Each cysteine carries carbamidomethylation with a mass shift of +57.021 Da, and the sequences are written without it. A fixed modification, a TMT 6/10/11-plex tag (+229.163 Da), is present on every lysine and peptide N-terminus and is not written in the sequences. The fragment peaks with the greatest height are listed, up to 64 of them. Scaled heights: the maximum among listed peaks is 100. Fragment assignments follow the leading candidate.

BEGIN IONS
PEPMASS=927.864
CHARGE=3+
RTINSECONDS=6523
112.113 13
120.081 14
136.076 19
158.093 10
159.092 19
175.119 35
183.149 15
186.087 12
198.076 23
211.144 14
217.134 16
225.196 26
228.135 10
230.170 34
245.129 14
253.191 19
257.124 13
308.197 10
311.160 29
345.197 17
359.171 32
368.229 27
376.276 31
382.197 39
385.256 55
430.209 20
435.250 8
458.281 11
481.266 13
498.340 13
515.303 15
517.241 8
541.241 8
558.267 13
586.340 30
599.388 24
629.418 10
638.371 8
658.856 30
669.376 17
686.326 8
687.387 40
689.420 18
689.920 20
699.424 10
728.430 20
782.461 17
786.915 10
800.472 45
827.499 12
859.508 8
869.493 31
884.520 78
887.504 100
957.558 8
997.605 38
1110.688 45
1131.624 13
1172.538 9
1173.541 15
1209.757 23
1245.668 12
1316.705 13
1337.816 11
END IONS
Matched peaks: 175.119 y(1)+, 385.256 y(3)+, 498.340 y(4)+, 599.388 y(5)+, 728.430 y(6)+, 827.499 y(7)+, 884.520 y(8)+, 997.605 y(9)+, 1110.688 y(10)+, 1209.757 y(11)+, 1337.816 y(12)+, 345.197 b(1)+, 458.281 b(2)+, 515.303 b(3)+, 586.340 b(4)+, 687.387 b(5)+, 800.472 b(6)+, 887.504 b(7)+, 1131.624 b(9)+, 1245.668 b(10)+, 1316.705 b(11)+, 158.093 y(1)-NH3+, 368.229 y(3)-NH3+, 669.376 b(5)-H2O+, 782.461 b(6)-H2O+, 869.493 b(7)-H2O+, 859.508 a(7)+, 183.149 int LP-CO, 186.087 int NA, 211.144 int LP, 217.134 int PF-CO, 228.135 int QV, 245.129 int PF, 257.124 int QQ, 359.171 int PFN, 430.209 int PFNA, 558.267 int PFNAQ, 686.326 int PFNAQQ, 120.081 F immonium, 230.170 cleaved tag
Top hit: DIGATLSPFNAQQVLLGVETLPLR
Estimated confidence: high
Close rivals: n/a
Modified residues: only the fixed ones | Formula: C123[13C]4H210N31[15N]O37 | Theoretical neutral mass: 2780.5639 Da | Matched intensity: 71% | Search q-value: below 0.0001 | Protein's organism: Synechococcus elongatus | Observed mass: 2780.570 Da | Stretches of unproven order: P8-F9, P22-L23

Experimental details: Material from Synechococcus elongatus PCC 7942 = FACHB-805 was analysed. Conditions of this sample: strain: PCC 7942. The proteins had been digested by trypsin. Instrument used: Q Exactive HF.